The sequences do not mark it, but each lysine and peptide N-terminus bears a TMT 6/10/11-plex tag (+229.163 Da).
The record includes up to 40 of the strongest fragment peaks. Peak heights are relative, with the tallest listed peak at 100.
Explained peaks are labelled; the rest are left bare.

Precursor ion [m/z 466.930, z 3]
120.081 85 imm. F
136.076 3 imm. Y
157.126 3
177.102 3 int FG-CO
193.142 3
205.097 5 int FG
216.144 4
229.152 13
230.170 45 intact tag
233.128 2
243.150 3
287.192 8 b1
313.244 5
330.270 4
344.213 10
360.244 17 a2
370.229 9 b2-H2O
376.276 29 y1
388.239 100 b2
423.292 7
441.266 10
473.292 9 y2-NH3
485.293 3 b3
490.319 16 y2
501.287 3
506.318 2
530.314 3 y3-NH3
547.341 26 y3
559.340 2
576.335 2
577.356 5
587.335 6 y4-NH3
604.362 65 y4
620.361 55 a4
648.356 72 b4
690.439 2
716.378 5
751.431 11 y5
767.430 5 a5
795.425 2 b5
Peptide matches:
1) GTPYFGGNK (near certain)
PTMs: only the fixed ones
Chemical formula: C59[13C]8H101N13[15N]2O17
Calculated mass: 1397.7709 Da
Cleavages seen: 8 of 8
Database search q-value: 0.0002
Neutral mass: 1397.768 Da
Residues the ladder does not order: none

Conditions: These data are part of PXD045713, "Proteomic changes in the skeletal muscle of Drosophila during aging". Sample from Drosophila melanogaster. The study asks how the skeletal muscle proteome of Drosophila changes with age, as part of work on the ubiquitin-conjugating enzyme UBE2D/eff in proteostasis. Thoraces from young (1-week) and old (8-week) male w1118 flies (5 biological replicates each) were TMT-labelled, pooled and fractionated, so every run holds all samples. Experimental condition: run type: fraction series; strain: w1118; material: thorax (skeletal muscle), male; mixed conditions: age 1 week and 8 weeks; fraction: 1. Proteolysis: trypsin. Spectra were acquired by HCD fragmentation; the instrument was Orbitrap Fusion.